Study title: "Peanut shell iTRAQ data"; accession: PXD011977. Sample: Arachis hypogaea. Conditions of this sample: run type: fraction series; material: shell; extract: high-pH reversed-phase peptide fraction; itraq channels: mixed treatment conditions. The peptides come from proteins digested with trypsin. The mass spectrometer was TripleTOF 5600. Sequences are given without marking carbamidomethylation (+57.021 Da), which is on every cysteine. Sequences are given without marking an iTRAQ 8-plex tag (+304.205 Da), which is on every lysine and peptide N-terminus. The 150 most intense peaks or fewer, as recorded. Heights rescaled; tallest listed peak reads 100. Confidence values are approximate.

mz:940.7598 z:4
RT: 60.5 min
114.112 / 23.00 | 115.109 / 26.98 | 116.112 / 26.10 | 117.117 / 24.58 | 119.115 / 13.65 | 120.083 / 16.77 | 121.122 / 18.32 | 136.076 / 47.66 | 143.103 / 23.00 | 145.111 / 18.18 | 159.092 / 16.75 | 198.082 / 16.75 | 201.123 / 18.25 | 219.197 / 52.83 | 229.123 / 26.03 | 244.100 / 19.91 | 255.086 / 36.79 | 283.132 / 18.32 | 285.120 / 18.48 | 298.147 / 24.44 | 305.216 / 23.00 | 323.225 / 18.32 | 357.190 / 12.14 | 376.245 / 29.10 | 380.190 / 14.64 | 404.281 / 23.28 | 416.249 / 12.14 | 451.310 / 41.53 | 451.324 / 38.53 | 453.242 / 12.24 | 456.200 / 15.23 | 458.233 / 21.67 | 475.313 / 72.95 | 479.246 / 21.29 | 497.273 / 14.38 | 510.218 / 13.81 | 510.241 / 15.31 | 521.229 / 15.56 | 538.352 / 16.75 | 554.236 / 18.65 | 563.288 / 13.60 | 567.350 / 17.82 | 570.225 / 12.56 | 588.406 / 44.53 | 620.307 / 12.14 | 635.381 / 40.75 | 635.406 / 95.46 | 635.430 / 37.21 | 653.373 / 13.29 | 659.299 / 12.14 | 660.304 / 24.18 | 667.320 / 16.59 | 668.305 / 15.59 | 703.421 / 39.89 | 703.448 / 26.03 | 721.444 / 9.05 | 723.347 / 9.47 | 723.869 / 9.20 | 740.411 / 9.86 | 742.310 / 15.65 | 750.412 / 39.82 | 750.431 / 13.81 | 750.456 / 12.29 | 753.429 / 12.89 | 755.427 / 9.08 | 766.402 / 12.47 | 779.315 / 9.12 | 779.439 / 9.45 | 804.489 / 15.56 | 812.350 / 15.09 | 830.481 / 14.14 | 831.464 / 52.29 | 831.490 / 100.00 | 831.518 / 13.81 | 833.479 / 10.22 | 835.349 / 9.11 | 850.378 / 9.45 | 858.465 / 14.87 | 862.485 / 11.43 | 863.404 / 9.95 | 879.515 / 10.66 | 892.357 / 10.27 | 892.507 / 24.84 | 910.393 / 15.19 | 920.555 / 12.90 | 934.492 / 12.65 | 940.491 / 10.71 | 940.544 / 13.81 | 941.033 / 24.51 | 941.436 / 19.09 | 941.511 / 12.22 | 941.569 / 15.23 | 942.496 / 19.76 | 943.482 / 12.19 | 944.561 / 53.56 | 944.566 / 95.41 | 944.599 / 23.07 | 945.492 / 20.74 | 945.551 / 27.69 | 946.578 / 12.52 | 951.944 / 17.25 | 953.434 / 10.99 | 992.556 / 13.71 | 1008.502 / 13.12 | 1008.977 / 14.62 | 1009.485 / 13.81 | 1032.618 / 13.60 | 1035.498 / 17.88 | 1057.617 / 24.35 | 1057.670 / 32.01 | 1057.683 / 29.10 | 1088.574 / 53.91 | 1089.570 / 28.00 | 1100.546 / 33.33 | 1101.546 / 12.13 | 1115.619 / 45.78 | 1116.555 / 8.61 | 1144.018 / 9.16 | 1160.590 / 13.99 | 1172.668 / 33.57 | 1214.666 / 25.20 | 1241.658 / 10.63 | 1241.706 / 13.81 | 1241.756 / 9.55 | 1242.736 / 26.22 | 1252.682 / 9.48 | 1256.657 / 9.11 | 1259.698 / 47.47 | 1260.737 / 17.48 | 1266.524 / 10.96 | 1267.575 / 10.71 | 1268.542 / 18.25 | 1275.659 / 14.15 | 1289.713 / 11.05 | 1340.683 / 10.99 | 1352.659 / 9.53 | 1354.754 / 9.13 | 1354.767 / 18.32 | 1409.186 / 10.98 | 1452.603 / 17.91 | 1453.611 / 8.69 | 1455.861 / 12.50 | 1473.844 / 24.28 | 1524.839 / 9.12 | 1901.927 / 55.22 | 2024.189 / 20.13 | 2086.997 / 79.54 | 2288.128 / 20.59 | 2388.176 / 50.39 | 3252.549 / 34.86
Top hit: AVLDQIIDSLTSLANPNEDHGFLNQDPSK [99%]
Modified residues: only the fixed ones
Molecular formula: C150[13C]14H263N43[15N]2O55
Monoisotopic mass: 3758.9577 Da
Matched intensity: 36%
Protein's organism: Arachis hypogaea
Order taken from the database: P16-G21, F22-Q25
Fragment matches:
114.112  tag reporter
115.109  tag reporter
116.112  tag reporter
117.117  tag reporter
119.115  tag reporter
121.122  tag reporter
376.245  b1
451.324  y1
475.313  b2
538.352  y2
588.406  b3
635.406  y3
703.421  b4
750.431  y4
831.490  b5
944.566  b6
1008.502  y15 2+
1035.498  y16-NH3 2+
1057.670  b7
1088.574  y7-NH3
1089.570  y7-NH3 iso1
1100.546  y17 2+
1172.668  b8
1241.706  b9-H2O
1252.682  y8
1259.698  b9
1354.767  b10-H2O
1455.861  b11-H2O
1473.844  b11
1901.927  y14
2086.997  y16
2388.176  y19